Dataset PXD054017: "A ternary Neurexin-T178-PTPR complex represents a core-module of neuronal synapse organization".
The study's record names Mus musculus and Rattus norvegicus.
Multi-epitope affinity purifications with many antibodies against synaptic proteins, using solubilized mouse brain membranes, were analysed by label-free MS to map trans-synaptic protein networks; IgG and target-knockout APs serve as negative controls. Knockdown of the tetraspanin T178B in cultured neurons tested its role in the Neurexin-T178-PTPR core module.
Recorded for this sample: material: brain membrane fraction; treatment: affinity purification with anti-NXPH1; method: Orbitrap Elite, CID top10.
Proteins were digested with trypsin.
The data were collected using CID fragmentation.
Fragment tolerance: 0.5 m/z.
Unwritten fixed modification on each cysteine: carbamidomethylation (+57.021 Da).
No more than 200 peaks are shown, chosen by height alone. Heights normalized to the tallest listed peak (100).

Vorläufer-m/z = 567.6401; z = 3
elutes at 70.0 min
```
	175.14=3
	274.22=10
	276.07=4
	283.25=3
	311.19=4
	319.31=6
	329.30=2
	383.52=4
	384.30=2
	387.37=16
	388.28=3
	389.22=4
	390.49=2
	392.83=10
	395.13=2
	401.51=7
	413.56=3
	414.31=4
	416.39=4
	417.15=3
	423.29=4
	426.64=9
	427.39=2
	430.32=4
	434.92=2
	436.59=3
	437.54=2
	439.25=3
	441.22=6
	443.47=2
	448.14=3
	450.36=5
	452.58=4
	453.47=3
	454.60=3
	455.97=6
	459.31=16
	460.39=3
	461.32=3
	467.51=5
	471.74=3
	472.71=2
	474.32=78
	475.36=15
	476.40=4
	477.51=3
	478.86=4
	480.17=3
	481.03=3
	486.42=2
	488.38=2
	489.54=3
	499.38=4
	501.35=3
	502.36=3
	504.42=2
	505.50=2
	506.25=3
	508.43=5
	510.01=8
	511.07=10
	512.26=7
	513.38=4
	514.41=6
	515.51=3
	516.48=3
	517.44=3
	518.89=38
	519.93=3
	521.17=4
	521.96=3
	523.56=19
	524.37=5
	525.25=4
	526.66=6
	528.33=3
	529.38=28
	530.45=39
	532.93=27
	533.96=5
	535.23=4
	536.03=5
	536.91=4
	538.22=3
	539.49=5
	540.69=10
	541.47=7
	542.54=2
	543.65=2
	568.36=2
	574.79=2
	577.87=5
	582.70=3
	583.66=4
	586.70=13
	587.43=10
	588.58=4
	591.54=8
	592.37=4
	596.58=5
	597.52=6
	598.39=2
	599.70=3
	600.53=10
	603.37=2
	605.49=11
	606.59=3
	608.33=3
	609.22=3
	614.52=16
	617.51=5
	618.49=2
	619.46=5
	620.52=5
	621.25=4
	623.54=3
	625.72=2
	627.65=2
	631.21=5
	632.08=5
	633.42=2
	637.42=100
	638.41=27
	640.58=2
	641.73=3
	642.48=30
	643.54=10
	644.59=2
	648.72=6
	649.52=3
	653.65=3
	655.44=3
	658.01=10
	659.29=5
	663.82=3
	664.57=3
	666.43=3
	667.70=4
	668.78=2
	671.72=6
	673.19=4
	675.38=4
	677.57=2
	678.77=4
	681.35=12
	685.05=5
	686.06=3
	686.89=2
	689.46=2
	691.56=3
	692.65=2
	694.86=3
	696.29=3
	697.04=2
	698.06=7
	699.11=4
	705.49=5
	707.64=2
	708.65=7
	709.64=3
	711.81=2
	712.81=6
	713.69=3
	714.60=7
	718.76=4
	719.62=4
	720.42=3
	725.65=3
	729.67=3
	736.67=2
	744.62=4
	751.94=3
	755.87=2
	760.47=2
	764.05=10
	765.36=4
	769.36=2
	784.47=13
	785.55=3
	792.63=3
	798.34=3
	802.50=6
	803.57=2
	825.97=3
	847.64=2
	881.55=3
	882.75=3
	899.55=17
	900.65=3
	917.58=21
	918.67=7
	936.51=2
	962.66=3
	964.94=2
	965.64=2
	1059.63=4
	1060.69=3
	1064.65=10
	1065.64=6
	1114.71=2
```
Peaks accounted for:
175.14 → y(1) +R
274.22 → y(2) +V
387.37 → y(3) +L
474.32 → y(4) +S
637.42 → y(5) +Y
784.47 → y(6) +F
899.55 → y(7) +D
530.45 → y(8)^2 +C
586.70 → y(9)^2 +I
329.30 → b(3) +KSI
430.32 → b(4) +T
529.38 → b(5) +V
642.48 → b(6) +I
802.50 → b(7) +C
917.58 → b(8) +D
459.31 → b(8)^2
1064.65 → b(9) +F
532.93 → b(9)^2
658.01 → b(11)^2 +YS
764.05 → b(13)^2 +LV
605.49 → b(10)-H2O^2
392.83 → y(6)^2 or b(7)-H2O^2
614.52 → b(10)^2 or a(6)
388.28 → y(3) iso1
475.36 → y(4) iso1
638.41 → y(5) iso1
643.54 → b(6) iso1
785.55 → y(6) iso1
803.57 → b(7) iso1
900.65 → y(7) iso1
918.67 → b(8) iso1
1065.64 → b(9) iso1
Putative peptide: KSITVICDFYSLVR (near certain)
Modified residues: only the fixed ones | Molecular formula: C77H125N19O22S | Theoretical neutral mass: 1699.8967 Da | Cleavages seen: 11 of 13 | Source protein: Inactive hydroxysteroid dehydrogenase-like protein 1 (Hsdl1, Q8BTX9) | Order not fixed by the main ion series: K1-I3